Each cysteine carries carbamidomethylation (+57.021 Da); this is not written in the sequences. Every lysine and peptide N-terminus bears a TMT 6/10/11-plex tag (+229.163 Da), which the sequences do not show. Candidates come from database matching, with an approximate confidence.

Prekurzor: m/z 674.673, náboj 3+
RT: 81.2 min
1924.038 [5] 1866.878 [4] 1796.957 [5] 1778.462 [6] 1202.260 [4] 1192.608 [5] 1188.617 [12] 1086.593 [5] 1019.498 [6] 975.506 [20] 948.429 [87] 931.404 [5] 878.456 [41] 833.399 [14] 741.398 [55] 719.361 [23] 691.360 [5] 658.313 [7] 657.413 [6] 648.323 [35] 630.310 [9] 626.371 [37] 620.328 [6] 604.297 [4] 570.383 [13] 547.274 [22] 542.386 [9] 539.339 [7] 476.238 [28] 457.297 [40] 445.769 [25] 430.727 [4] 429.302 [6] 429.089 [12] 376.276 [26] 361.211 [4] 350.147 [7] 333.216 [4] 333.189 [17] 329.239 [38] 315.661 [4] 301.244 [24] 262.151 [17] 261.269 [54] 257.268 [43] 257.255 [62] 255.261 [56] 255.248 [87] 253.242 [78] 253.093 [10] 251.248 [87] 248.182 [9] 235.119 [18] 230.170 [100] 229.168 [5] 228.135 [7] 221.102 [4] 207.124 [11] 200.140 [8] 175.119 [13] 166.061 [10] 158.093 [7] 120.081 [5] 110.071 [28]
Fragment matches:
ion	m/z
y1	376.28
y2	539.34
y3	626.37
y4	741.40
y5	878.46
y6	975.51
b1	361.21
b2	476.24
b3	547.27
b4	648.32
b5	719.36
b6	833.40
b7	948.43
y5-H2O 2+	430.73
b4-H2O	630.31
b7-NH3	931.40
a1	333.22
a4	620.33
a5	691.36
PHD internal	350.15
imm. H	110.07
cleaved tag	230.17
Candidates:
1. MDATANDVPHDSYK [almost certain]
Modifications: only the fixed ones | Calculated monoisotopic mass: 2020.9930 Da | Explained intensity: 40% | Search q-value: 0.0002 | Order not shown by the fragments: none

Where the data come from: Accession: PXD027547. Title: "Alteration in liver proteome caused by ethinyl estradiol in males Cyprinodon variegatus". The sample was taken from Cyprinodon variegatus. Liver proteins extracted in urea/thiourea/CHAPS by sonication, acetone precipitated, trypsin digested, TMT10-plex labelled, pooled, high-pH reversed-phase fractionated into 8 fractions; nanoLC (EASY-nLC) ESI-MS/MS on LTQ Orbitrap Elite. Experimental condition: run type: fraction series; material: liver; sex: male; TMT mix: 5 ethinyl estradiol 100 ng/L pools and 5 solvent control (DMSO) pools; time: 7 days exposure. Protease used: trypsin. The spectra were recorded on LTQ Orbitrap Elite.